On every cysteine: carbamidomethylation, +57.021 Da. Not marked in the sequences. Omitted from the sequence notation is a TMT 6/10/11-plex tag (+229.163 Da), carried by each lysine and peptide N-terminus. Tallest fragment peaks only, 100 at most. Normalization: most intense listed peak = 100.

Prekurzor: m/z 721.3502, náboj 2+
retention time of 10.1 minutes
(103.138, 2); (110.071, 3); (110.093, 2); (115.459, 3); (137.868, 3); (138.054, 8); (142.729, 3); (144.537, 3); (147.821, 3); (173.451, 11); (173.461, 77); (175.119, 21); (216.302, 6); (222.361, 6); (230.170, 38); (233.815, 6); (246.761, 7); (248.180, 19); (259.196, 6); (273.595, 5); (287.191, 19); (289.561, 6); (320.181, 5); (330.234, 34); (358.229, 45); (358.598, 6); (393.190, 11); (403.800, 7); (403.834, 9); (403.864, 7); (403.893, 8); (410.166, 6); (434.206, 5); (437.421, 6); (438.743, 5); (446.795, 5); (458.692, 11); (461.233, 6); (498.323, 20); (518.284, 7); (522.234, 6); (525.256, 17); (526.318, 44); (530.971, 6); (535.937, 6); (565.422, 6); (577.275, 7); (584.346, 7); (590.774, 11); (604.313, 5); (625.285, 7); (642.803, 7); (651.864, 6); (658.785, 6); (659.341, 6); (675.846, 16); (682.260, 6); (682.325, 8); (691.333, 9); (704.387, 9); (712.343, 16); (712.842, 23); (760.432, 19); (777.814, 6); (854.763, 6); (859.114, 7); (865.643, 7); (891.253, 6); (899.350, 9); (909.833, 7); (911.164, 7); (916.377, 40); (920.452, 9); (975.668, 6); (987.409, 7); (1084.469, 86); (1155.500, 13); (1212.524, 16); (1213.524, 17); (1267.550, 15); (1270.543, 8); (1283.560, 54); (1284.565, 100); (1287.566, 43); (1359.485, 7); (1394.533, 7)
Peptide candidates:
1. GAPAPHCEMSR 0.99
Cleavages seen: 10 of 10; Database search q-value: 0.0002; Species: Homo sapiens; Order not fixed by the main ion series: none
Annotation:
Imm-H	110.071
y1	175.119
tag ion	230.170
a1	259.196
b1	287.191
a2	330.234
b2	358.229
y3	393.190
y6++	410.166
y7++	458.692
a4	498.323
y4	522.234
b8++	525.256
b4	526.318
b9++	590.774
b10-H2O++	625.285
y5	682.260
precursor-H2O++	712.343
precursor-NH3++	712.842
b6	760.432
y7-NH3	899.350
y7	916.377
b7	920.452
y8	987.409
y9	1084.469
y10	1155.500

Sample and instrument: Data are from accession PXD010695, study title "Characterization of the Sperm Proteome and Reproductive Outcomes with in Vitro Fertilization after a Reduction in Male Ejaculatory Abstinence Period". Source organism: Homo sapiens. Experimental condition: material: sperm from semen; clinical group: normal. Digestion protease: trypsin. Peptides were fragmented with HCD and the spectra were recorded on Orbitrap Fusion.